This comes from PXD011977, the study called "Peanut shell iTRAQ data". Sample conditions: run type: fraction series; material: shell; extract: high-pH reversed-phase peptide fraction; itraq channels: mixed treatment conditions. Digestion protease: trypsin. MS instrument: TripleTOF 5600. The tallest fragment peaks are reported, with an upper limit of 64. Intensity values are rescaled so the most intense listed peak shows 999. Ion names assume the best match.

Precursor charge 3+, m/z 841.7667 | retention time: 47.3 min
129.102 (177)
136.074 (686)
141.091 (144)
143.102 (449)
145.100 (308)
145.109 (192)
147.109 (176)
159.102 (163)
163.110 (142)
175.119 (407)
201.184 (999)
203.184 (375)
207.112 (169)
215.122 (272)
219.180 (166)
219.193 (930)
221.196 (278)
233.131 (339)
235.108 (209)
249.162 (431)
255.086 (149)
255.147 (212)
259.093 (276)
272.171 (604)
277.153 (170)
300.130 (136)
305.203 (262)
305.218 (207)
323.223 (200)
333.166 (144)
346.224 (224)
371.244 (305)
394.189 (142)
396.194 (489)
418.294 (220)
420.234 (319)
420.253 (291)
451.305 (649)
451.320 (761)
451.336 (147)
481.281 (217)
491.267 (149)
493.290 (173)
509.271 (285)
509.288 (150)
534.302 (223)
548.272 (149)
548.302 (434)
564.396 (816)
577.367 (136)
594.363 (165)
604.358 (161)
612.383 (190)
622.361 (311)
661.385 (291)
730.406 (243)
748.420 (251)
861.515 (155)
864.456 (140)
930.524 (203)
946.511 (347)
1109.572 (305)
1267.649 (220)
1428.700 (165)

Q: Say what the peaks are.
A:
Y immonium	136.074
y1	175.119
y2-NH3	255.147
y2	272.171
internal GNQ	300.130
y3	371.244
b1	420.234
y4	534.302
b2	548.302
b3	661.385
b4-H2O	730.406
b4	748.420
b5	861.515
b6-H2O	930.524
y8	946.511
y9	1109.572
b9	1267.649
y12	1428.700

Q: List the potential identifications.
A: (+304.21)-DQISISFGDFYGNQIYVPR, 99%